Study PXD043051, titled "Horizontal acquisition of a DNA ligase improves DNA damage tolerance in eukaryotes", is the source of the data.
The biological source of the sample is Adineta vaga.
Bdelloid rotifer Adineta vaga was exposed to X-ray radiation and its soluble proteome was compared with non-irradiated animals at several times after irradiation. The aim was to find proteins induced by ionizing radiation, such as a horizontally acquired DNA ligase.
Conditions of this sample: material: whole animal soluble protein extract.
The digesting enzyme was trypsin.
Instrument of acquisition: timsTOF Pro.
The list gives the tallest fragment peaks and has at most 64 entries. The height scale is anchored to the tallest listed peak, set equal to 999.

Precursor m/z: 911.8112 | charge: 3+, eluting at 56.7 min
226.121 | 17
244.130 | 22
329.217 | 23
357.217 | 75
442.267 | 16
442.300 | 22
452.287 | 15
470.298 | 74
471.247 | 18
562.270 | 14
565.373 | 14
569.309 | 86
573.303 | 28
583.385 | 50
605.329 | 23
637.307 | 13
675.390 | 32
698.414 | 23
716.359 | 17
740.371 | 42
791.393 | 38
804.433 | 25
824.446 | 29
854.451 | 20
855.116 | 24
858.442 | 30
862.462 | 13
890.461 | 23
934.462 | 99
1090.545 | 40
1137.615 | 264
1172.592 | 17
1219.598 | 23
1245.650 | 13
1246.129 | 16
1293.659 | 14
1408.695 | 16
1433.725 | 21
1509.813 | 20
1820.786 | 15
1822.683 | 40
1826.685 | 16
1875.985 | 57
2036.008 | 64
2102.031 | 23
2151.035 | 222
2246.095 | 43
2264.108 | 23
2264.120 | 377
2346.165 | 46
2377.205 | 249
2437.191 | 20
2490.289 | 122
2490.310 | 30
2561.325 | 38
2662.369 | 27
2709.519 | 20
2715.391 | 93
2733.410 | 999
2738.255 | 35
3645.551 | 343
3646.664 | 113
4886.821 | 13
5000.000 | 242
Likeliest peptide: ATALILDC(+57.02)GATHTTAVPVHEGMVLQK
Chance of being right: 0.99
Monoisotopic mass: 2732.3990 Da; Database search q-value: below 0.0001; Measured neutral mass: 2732.412 Da; Order taken from the database: G9-H12, T13-V16, P17-V18, G21-V23, L24-K26
Peak annotations: 226.121 [b3-H2O], 244.130 [b3], 329.217 [a4], 357.217 [b4], 452.287 [b5-H2O], 470.298 [b5], 471.247 [y8^2], 565.373 [b6-H2O], 569.309 [y10^2], 583.385 [b6], 675.390 [y6], 698.414 [b7], 740.371 [b15-H2O^2], 804.433 [y7], 854.451 [y24^3], 858.442 [b8], 1137.615 [y10], 1245.650 [y23^2], 1408.695 [b14-H2O], 1509.813 [y14], 1875.985 [y18], 2036.008 [y19], 2151.035 [y20], 2246.095 [y21-H2O], 2264.120 [y21], 2346.165 [b23], 2377.205 [y22], 2490.289 [y23], 2561.325 [y24], 2662.369 [y25], 2733.410 [prec]